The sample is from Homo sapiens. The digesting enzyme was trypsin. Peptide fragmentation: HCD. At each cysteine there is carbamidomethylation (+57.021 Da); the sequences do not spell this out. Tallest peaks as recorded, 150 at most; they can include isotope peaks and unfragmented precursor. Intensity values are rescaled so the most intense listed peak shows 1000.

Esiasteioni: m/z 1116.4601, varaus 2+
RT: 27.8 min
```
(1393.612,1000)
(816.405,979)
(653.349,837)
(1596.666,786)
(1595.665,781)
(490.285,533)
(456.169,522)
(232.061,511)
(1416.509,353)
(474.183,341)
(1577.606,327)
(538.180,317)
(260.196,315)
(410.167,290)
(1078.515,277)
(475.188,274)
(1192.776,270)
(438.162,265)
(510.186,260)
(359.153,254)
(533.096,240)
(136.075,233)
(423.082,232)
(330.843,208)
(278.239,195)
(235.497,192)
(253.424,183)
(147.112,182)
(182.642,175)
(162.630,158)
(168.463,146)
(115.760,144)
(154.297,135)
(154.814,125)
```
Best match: VGDSDYSDGEEDFYYTEIK
Match confidence: 99%
Mods: none; Error: -0.4 ppm; Cleavages seen: 10 of 18; Protein's organism: Homo sapiens; Order taken from the database: V1-S4, S7-D8, G9-E11, D12-F13, T16-E17
Peaks accounted for: 147.112 [y1+] | 260.196 [y2+] | 490.285 [y4+] | 653.349 [y5+] | 816.405 [y6+] | 1078.515 [y8+] | 1393.612 [y11+] | 1595.665 [y13+] | 359.153 [b4+] | 474.183 [b5+] | 1416.509 [b13+] | 456.169 [b5-H2O+] | 136.075 [imm(Y)] | 1596.666 [y13+ M+1]